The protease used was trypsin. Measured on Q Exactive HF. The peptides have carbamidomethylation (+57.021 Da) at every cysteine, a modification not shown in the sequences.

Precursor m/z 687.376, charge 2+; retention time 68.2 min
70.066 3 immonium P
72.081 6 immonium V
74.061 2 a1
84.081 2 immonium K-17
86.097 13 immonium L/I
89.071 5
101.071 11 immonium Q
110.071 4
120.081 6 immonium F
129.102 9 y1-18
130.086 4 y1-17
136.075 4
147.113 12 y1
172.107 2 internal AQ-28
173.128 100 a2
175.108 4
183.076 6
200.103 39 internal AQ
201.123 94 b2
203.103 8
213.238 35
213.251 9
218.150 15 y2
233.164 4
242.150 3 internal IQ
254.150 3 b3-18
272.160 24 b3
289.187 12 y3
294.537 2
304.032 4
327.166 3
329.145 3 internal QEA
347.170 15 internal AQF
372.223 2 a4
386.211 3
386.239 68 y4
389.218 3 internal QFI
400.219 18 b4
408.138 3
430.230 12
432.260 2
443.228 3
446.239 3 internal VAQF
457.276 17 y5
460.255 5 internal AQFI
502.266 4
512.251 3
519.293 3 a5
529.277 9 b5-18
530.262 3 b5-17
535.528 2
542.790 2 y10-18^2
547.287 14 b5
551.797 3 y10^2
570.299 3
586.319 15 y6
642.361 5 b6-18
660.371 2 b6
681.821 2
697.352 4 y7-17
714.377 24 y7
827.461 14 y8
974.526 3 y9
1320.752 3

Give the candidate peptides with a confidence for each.
- TVAQFIQEAPAAK, probability 99%